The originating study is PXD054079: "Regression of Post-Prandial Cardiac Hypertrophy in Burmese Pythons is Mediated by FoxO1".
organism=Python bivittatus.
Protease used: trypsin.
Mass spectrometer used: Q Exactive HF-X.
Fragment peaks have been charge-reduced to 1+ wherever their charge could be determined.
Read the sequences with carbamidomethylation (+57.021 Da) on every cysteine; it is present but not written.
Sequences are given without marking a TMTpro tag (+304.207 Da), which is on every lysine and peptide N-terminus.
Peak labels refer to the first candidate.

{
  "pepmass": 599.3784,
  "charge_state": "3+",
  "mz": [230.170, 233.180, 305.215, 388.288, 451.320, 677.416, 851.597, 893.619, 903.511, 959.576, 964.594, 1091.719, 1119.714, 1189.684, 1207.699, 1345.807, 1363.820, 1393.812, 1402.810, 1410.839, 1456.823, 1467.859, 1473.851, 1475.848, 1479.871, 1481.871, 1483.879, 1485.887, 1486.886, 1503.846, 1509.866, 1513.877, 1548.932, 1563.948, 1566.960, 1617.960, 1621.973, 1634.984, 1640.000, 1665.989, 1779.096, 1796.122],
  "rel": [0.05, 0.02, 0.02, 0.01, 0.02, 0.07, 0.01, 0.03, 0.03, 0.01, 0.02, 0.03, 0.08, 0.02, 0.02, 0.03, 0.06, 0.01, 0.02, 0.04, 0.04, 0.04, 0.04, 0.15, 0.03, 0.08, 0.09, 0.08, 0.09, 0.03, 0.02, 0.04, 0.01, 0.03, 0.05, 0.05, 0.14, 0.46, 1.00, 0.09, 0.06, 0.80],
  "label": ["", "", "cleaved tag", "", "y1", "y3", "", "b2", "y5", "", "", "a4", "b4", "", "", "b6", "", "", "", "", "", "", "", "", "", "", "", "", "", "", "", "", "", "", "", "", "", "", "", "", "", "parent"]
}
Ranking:
#1 KRPEPEK 85%
Modified residues: only the fixed ones
Precursor mass error: -0.2 ppm
Share of listed intensity explained: 28%
Bonds covered: 3 of 6
Protein match: Titin (TTN, A0A9F5I8Y1)
Residues: 9191-9197
Organism: Python bivittatus